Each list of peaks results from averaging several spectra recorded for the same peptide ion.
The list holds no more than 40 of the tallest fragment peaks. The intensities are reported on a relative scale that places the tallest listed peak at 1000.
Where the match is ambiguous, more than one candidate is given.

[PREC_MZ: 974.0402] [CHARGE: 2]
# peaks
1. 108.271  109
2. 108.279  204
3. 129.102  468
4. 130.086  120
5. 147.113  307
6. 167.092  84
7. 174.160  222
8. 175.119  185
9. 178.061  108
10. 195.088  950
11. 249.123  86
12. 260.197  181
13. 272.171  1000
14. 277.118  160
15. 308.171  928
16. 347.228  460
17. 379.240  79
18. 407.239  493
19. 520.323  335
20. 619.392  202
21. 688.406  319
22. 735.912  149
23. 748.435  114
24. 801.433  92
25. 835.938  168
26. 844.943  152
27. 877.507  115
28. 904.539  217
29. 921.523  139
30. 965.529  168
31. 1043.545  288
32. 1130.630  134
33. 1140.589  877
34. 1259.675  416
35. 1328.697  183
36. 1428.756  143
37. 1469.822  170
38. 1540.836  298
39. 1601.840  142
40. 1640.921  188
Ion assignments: y1-H2O = 129.102 | y1-NH3 = 130.086 | y1 = 147.113 | a2 = 167.092 | b2 = 195.088 | y2 = 260.197 | b3 = 308.171 | y3 = 347.228 | a4 = 379.240 | b4 = 407.239 | b5 = 520.323 | b6 = 619.392 | y6 = 688.406 | b7 = 748.435 | b15-NH3^2+ = 835.938 | b8 = 904.539 | parent-NH3^2+ = 965.529 | y9 = 1043.545 | b10 = 1130.630 | b11 = 1259.675 | y11 = 1328.697 | b13 = 1469.822 | y13 = 1540.836
Suggested sequence: GHIVLVERPEEPLMSLK, near certain, 99%
Mods: none
Explained intensity: 64%
From protein: Putative xanthine dehydrogenase molybdenum-binding subunit XdhA (xdhA, Q46799)
Location: 558-574
Taxon: Escherichia coli
Order not shown by the fragments: G1-H2, P9-E10, P12-L13

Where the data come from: Sampled organism(s): Escherichia coli. Peptide fragmentation: HCD.